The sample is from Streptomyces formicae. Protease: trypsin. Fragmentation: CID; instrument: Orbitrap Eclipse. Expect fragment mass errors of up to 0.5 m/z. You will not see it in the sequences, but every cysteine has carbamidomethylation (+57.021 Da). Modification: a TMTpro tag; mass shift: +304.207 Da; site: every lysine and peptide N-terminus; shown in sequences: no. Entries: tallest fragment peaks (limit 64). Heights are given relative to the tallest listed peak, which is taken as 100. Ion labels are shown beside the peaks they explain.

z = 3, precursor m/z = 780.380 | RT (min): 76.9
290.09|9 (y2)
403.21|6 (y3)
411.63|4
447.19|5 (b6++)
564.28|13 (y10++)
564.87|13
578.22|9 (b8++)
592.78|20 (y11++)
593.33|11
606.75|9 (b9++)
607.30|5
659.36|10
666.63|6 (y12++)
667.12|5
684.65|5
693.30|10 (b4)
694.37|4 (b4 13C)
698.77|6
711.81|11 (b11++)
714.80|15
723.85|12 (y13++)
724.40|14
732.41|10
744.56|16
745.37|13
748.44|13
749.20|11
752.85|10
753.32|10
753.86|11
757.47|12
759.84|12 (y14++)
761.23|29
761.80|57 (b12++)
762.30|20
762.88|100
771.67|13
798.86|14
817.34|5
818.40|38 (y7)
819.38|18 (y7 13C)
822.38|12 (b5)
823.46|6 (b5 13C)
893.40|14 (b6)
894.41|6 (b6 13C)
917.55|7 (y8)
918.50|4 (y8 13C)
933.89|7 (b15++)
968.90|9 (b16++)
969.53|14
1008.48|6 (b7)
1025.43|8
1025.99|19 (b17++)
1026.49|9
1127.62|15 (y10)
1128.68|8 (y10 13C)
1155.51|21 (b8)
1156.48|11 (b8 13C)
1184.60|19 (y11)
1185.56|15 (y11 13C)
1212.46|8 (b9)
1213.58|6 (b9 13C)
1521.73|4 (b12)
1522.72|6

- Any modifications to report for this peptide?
  No, none.

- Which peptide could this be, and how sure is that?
  1. SDDAEADFGPLVSQEALDR (99%)

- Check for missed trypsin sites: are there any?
  Missed sites: 0.

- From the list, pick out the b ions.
  b4, b5, b6, b7, b8, b9, b11, b12, b15, b16 and b17.

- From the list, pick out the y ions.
  y2, y3, y7, y8, y10, y11, y12, y13 and y14.

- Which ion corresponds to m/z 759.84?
  The m/z 759.84 peak is y14++, meaning the last 14 residues (ADFGPLVSQEALDR), charge 2+.